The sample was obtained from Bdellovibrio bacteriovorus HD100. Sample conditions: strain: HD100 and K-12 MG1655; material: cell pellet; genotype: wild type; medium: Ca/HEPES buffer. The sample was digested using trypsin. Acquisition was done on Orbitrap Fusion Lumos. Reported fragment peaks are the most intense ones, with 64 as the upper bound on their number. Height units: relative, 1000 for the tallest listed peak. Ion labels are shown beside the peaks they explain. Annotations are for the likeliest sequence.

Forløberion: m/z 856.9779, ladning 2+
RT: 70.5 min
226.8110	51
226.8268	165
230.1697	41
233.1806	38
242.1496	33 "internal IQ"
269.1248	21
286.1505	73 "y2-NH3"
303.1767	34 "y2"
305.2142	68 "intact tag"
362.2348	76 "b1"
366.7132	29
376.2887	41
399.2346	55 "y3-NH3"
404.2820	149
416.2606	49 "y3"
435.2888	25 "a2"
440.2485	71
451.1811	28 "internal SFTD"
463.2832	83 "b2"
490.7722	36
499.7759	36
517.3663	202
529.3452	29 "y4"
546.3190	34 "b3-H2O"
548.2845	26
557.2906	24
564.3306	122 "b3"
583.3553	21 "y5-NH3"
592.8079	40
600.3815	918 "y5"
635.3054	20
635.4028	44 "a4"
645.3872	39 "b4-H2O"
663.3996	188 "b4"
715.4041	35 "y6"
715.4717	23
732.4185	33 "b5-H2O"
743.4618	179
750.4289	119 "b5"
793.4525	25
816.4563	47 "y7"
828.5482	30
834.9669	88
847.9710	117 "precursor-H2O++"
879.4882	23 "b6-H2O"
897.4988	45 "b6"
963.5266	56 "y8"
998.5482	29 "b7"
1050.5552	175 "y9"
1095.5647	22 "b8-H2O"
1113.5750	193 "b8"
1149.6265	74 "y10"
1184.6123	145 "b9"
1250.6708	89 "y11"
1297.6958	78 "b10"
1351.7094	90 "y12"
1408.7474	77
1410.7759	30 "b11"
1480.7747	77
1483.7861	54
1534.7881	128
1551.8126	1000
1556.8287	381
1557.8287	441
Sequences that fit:
  [+304.2071]-GTTVSFTDAIIQR (prob. 99%)
Modifications: a TMTpro tag on the N-terminus; Calculated monoisotopic mass: 1711.9429 Da; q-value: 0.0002; Protein: 3-isopropylmalate dehydrogenase (leuB, Q6MNJ0); Position in protein: 318-330